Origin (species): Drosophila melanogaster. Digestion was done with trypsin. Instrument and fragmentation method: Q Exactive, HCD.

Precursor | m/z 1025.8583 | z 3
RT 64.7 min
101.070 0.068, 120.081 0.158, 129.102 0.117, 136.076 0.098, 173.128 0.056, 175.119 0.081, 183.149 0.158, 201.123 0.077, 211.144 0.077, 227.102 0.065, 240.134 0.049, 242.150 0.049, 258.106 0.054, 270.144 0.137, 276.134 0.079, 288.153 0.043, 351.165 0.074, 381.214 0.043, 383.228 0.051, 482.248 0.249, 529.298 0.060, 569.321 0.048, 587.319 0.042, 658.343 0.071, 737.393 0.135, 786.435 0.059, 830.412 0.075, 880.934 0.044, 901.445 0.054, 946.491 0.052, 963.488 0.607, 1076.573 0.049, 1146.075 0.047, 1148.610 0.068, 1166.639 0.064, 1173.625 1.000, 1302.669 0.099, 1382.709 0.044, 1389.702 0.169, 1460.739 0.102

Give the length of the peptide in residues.
28 residues long.

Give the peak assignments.
y1 (175.119), y6 (737.393), y8 (963.488), y8 2+ (482.248), y9 (1076.573), y10 (1173.625), y10 2+ (587.319), y11 (1302.669), y12 (1389.702), y13 (1460.739), b2 (201.123), b3 (288.153), b5 (529.298), b6 (658.343), b7 (786.435), b11 (1166.639), b3-H2O (270.144), b4-H2O (383.228), a2 (173.128), internal-PL-CO (183.149), internal-PL (211.144), internal-EP (227.102), internal-LQ (242.150), internal-QE (258.106), internal-FQ (276.134), internal-PPSV (381.214), imm Q (101.070), imm F (120.081)

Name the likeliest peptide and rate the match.
LSSLQEKPPSVSSFQASEPLPESQSFIR (99%)

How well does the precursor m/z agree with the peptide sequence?
Compared with the calculated m/z (1025.8593), the error amounts to -1.0 ppm.

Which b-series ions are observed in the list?
b2, b3, b5, b6, b7 and b11.

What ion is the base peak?
mz=1173.625; ion=y10; description=the last 10 residues (PLPESQSFIR), charge 1+